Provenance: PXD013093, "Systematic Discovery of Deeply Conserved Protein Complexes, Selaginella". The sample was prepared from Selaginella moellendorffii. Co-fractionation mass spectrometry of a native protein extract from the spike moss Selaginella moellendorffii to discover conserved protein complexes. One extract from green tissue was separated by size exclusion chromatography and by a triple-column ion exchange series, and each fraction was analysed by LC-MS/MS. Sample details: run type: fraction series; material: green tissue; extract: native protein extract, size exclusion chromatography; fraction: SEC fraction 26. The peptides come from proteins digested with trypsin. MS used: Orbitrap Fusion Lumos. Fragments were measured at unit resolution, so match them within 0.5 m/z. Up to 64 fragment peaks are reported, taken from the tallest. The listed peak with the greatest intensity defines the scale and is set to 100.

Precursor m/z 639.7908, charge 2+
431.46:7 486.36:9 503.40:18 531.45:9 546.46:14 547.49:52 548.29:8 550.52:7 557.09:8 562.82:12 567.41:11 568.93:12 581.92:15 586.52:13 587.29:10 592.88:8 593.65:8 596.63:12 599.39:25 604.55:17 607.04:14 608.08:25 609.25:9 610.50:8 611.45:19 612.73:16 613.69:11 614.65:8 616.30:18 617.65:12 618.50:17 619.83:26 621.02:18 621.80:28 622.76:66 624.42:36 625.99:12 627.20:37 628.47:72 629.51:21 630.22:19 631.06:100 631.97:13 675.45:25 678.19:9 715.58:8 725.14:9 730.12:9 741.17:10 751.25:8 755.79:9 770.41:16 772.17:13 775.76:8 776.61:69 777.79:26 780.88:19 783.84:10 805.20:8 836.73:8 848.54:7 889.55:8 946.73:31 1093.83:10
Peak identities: 431.46 [y3 +QQR], 546.46 [y4 +D], 675.45 [y5 +E], 776.61 [y6 +T], 889.55 [y7 +L], 946.73 [y8 +G], 1093.83 [y9 +M[+15.9949]], 547.49 [y9++], 611.45 [y10++ +Q], 503.40 [b5], 604.55 [b6 +T], 848.54 [b8 +ED], 486.36 [b5-NH3], 586.52 [b6-H2O], 715.58 [b7-H2O], 631.06 [p-H2O++], 777.79 [y6 M+1]
Likeliest peptide: GQM[+15.9949]GLTEDQQR
How sure: 0.99
Mods: oxidation on M3; Precursor mass error: +0.0 ppm; Share of listed intensity explained: 36%; Protein: Uncharacterized protein (SELMODRAFT_64765, D8R672); Precursor neutral mass: 1277.567 Da; Order taken from the database: Q9-R11